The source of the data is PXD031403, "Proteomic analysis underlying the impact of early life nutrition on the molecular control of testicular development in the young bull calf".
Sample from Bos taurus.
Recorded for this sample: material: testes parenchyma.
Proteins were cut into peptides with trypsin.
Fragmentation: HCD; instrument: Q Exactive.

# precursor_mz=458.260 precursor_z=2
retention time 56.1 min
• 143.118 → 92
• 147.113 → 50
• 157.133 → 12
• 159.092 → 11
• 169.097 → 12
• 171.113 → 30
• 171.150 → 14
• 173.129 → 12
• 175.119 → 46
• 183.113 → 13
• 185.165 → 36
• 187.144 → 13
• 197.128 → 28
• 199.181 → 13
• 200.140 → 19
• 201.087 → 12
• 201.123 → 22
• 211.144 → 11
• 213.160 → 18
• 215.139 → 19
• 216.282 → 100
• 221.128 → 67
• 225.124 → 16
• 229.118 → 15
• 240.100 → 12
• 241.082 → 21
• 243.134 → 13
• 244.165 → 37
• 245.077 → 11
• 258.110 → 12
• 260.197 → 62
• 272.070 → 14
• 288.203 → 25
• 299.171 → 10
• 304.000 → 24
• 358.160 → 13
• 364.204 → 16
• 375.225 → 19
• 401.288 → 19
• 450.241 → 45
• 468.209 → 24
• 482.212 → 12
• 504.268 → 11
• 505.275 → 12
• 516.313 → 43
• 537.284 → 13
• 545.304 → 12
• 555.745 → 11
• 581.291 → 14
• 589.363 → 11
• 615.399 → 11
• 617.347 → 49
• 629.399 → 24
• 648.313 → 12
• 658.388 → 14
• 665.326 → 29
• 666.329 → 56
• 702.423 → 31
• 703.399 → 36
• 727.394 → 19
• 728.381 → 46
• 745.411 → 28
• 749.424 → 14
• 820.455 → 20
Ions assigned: 147.113 y1 +K | 260.197 y2 +L | 375.225 y3 +D | 504.268 y4 +E | 617.347 y5 +L | 745.411 y6 +Q | 171.113 b2 +GL | 299.171 b3 +Q | 727.394 y6-H2O | 728.381 y6-NH3 | 364.204 y6-H2O²⁺ | 143.118 a2 | 358.160 int(LED)
Interpretation: GLQLEDLK, firm
Modified residues: none
Chemical formula: C40H70N10O14
Calculated mass: 914.5073 Da
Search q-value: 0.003
Protein match: NF-kappa-B essential modulator (IKBKG, Q95KU9)
Residues: 257-264
Precursor neutral mass: 914.505 Da
Residues whose order the peaks leave open: G1-L2